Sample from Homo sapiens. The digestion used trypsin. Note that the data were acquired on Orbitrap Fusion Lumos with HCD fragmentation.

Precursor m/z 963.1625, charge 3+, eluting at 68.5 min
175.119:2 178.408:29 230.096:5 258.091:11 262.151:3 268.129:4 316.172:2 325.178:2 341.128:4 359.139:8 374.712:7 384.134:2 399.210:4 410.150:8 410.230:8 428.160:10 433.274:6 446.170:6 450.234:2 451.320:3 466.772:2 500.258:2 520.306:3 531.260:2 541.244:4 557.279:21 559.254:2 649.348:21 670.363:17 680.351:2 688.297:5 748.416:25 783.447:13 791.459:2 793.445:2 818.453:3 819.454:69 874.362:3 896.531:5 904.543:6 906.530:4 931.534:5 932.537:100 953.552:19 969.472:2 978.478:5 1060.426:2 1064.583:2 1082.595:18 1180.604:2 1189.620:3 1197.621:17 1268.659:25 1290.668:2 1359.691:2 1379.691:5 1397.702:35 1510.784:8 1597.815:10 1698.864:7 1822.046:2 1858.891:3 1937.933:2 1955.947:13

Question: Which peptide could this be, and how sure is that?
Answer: [TMTpro]-QSEVALPC[Carbamidomethyl]TSIEADEGLIIGTHSR - confident, 99%

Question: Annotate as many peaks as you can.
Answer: y1 (175.119) | y2 (262.151) | y3 (399.210) | y4 (500.258) | y5 (557.279) | y6 (670.363) | y7 (783.447) | y8 (896.531) | y9 (953.552) | y10 (1082.595) | y11 (1197.621) | y12 (1268.659) | y13 (1397.702) | y14 (1510.784) | y15 (1597.815) | y16 (1698.864) | y17 (1858.891) | y18 (1955.947) | y18²⁺ (978.478) | b1 (433.274) | b2 (520.306) | b3 (649.348) | b4 (748.416) | b5 (819.454) | b6 (932.537) | b8 (1189.620) | b9 (1290.668) | y10-H2O (1064.583) | y11-NH3 (1180.604) | y13-H2O (1379.691) | y18-H2O (1937.933) | y18-H2O²⁺ (969.472) | b10-H2O (1359.691) | a5 (791.459) | a6 (904.543) | PC[Carbamidomethyl]-CO internal (230.096) | PC[Carbamidomethyl] internal (258.091) | PC[Carbamidomethyl]T-H2O internal (341.128) | PC[Carbamidomethyl]T internal (359.139) | PC[Carbamidomethyl]TS internal (446.170) | PC[Carbamidomethyl]TSI internal (559.254) | PC[Carbamidomethyl]TSIE internal (688.297)